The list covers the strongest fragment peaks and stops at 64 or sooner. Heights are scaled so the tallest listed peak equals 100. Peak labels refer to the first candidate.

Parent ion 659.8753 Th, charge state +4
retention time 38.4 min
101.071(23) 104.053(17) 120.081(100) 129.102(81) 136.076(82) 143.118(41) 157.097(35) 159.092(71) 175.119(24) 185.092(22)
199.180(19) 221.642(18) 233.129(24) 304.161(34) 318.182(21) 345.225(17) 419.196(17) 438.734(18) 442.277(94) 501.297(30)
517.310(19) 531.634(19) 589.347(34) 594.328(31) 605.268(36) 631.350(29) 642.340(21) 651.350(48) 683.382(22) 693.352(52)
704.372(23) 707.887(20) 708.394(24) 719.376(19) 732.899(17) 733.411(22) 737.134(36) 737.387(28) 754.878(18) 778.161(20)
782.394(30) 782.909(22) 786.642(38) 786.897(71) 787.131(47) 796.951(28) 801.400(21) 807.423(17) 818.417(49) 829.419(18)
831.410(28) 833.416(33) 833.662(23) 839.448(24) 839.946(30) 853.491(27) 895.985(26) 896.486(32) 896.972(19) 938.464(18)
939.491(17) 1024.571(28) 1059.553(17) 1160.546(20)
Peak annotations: 175.119 (y1) | 345.225 (y3) | 442.277 (y4) | 221.642 (y4(2+)) | 589.347 (y5) | 704.372 (y6) | 818.417 (y7) | 733.411 (y12(2+)) | 318.182 (b3) | 796.951 (b14(2+)) | 531.634 (b14(3+)) | 853.491 (b15(2+)) | 1024.571 (b18(2+)) | 683.382 (b18(3+)) | 143.118 (a2) | 101.071 (imm. Q) | 120.081 (imm. F)
Proposed sequence: GLFLIDKDGIVRHQLINDFPLGR 0.90
Molecular formula: C121H194N34O32; Theoretical neutral mass: 2635.4598 Da; Error: +4.6 ppm; Matched intensity: 29%; Bonds covered: 10 of 22; Protein match: Alkyl hydroperoxide reductase/ Thiol specific antioxidant/ Mal allergen (Amuc_1321, B2UKM2); Species: Akkermansia muciniphila; Measured neutral mass: 2635.472 Da; Order not shown by the fragments: G1-F3, L4-V11, R12-Q14, L21-G22

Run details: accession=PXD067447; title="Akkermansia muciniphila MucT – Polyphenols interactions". Sample from Akkermansia muciniphila ATCC BAA-835. The digestion used trypsin. Fragmentation by HCD; spectra measured on Orbitrap Exploris 480.